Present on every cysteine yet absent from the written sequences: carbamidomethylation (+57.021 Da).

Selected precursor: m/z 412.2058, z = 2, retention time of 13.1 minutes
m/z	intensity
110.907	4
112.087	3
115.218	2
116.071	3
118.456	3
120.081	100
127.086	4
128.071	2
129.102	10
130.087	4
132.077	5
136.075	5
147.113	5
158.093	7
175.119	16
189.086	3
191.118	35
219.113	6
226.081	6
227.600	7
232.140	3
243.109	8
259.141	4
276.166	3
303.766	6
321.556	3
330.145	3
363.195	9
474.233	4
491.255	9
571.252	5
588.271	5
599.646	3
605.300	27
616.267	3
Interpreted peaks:
175.119: y1+ +R
276.166: y2+ +T
363.195: y3+ +S
491.255: y4+ +Q
605.300: y5+ +N
219.113: b2+ +AF
158.093: y1-NH3+
259.141: y2-NH3+
474.233: y4-NH3+
588.271: y5-NH3+
191.118: a2+
189.086: internal ST
243.109: internal NQ
112.087: imm(R-NH3)
120.081: imm(F)
Possible identities: {"AFNQSTR": "99%"}
Modified residues: none | Calculated monoisotopic mass: 822.3984 Da | Intensity explained: 74% | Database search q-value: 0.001 | From protein: CDP-diacylglycerol--inositol 3-phosphatidyltransferase (Pis, Q8SX37) | Location: 59-65 | Neutral mass: 822.397 Da

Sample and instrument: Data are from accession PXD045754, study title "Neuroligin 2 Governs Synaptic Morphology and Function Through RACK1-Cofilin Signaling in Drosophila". organism=Drosophila melanogaster. Sample conditions: extract: affinity pull-down. enzyme=trypsin. MS instrument: Q Exactive | fragmentation: HCD.